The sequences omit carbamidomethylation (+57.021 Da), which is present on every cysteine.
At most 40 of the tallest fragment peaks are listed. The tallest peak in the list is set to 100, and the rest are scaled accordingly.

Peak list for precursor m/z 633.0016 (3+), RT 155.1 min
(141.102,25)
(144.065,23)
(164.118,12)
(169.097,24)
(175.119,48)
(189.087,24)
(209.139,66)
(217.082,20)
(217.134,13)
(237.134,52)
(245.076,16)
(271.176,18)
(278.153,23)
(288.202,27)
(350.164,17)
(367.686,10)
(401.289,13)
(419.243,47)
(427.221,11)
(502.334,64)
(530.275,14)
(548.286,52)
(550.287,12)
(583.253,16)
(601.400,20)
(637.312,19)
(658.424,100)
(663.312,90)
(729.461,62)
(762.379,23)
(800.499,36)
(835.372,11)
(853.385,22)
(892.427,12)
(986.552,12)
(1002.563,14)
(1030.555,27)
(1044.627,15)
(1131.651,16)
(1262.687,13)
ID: DTPALHMSPFAAGVTLLR
How sure: fairly confident
Other possibilities: nothing close
PTMs: none; Monoisotopic mass: 1895.9928 Da; Error: -5.2 ppm; Bonds covered: 12 of 17; Protein: Protein phosphatase 1 regulatory subunit 17 (PPP1R17, G7MLJ2); Neutral mass: 1895.983 Da
Ion assignments: 141.102 = int(PA-CO) | 169.097 = int(PA) | 175.119 = y1 | 189.087 = a2 | 217.082 = b2 | 271.176 = y2-NH3 | 288.202 = y2 | 401.289 = y3 | 419.243 = int(PALH) | 502.334 = y4 | 601.400 = y5 | 637.312 = int(PALHMS) | 658.424 = y6 | 729.461 = y7 | 800.499 = y8 | 835.372 = b8-H2O | 853.385 = b8 | 1044.627 = y10 | 1131.651 = y11 | 1262.687 = y12

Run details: Species listed for the study: Macaca mulatta and Rattus norvegicus. Sample details: material: dorsolateral prefrontal cortex; time: 25.3 years of age; age group: aged; extract: heat-stable fraction, total lysate (unenriched). enzyme=trypsin. Instrument of acquisition: Q Exactive.